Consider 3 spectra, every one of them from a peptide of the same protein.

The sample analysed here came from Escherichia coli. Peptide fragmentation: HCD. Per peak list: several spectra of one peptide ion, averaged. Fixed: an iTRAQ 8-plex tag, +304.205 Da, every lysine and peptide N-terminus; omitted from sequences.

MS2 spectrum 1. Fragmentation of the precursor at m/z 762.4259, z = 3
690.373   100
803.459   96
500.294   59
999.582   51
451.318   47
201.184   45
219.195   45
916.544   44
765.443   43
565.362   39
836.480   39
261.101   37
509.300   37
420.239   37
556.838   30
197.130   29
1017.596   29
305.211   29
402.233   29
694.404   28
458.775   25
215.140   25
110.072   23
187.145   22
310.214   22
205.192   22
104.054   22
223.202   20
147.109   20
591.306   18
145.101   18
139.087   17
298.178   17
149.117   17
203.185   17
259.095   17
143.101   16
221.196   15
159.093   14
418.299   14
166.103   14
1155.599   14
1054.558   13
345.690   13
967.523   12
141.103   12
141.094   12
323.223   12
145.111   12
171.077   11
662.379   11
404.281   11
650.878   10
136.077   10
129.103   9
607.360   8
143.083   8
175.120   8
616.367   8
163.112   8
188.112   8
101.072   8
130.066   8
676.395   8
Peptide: N(deam)GGGVILTITSMAAENK - 0.99
Annotated peaks:
690.37	b5
803.46	b6
999.58	b8-18
451.32	y1
916.54	b7
765.44	y4
565.36	y2
836.48	y5
420.24	b1
197.13	int. LT-18
1017.60	b8
305.21	cleaved tag
694.40	y3
215.14	int. LT
187.15	int. LT-28
104.05	imm. M
591.31	b4
1155.60	y8
1054.56	y7
967.52	y6
662.38	a5
143.08	int. AA
676.40	y3-18

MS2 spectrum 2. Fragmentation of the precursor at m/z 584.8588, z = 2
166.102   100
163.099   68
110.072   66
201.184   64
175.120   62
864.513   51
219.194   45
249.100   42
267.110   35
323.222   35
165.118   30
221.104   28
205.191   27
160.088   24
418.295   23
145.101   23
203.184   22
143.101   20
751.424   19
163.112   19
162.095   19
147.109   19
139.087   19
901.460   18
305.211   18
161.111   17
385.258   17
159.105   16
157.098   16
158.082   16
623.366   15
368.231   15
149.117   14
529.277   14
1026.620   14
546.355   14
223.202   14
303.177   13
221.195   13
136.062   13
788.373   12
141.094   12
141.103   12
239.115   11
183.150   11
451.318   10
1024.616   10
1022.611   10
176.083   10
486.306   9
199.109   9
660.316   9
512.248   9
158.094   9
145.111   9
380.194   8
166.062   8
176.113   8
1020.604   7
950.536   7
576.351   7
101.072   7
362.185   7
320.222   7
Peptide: LQHTPIR - 0.99
Annotated peaks:
110.07	imm. H
175.12	y1
418.30	b1
751.42	y6
305.21	cleaved tag
385.26	y3
623.37	y5
368.23	y3-17
546.36	b2
486.31	y4
158.09	y1-17
576.35	precursor-17^2
101.07	imm. Q

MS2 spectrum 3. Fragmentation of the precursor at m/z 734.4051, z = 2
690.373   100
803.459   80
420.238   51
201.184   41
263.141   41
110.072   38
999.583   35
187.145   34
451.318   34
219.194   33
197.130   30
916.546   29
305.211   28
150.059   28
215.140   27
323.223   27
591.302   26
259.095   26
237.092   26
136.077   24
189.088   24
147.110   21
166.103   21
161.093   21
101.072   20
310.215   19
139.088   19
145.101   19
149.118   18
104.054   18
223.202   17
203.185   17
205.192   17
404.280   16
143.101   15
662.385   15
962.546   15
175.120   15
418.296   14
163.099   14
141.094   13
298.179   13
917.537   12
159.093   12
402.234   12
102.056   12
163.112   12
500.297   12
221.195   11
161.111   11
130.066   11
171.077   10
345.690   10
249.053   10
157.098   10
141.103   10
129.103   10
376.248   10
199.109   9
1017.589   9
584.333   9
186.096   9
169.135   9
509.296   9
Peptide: N(deam)GGGVILTITSM - 0.99
Annotated peaks:
690.37	b5
803.46	b6
420.24	b1
999.58	b8-18
916.55	b7
305.21	cleaved tag
150.06	y1
591.30	b4
237.09	y2
104.05	imm. M
662.39	a5
917.54	b7 iso1
1017.59	b8

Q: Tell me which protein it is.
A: 7alpha-hydroxysteroid dehydrogenase (hdhA, P0AET8).

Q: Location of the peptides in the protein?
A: NGGGVILTITSM (136-147), NGGGVILTITSMAAENK (136-152), LQHTPIR (210-216).

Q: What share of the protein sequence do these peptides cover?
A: 9% of the protein: 24 of 255 residues.